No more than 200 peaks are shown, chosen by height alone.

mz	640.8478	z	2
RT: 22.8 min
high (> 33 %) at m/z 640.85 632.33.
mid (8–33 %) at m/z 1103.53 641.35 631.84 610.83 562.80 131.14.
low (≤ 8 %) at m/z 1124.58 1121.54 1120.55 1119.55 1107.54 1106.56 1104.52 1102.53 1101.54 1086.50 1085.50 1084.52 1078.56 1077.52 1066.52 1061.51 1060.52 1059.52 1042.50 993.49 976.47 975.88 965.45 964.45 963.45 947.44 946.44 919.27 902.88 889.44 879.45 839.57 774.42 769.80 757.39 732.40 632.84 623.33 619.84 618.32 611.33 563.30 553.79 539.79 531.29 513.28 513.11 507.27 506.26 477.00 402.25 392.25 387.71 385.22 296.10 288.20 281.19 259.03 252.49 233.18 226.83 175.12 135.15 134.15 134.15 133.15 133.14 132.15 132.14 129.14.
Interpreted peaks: 175.12 is y(1) +R | 288.20 is y(2) +L | 402.25 is y(3) +N | 531.29 is y(4) +E | 774.42 is y(6) +SR | 387.71 is y(6)++ | 889.44 is y(7) +D | 392.25 is b(1) +(tmtpro)-S | 507.27 is b(2) +D | 879.45 is b(5) +SRE | 993.49 is b(6) +N | 1106.56 is b(7) +L | 553.79 is b(7)++ | 385.22 is y(3)-NH3 | 513.28 is y(4)-H2O | 757.39 is y(6)-NH3 | 732.40 is b(4)-H2O | 976.47 is b(6)-NH3 | 631.84 is precursor-H2O++ | 632.33 is precursor-NH3++ | 640.85 is precursor++ | 129.14 is reporter | 131.14 is reporter | 132.14 is reporter | 132.15 is reporter | 133.14 is reporter | 133.15 is reporter | 134.15 is reporter | 134.15 is reporter | 135.15 is reporter | 632.84 is precursor-NH3++ isotope | 641.35 is precursor++ isotope
Candidate: (tmtpro)-SDSRENLR
Conf.: 0.99
PTMs: a TMTpro tag on the N-terminus
Calculated monoisotopic mass: 1279.6805 Da
Precursor error: +0.4 ppm
Cleavages seen: 6 of 7
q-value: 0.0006
Neutral mass: 1279.681 Da
Residues the ladder does not order: S3-R4

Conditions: Proteins were subjected to digestion with trypsin. Which instrument? Orbitrap Fusion Lumos.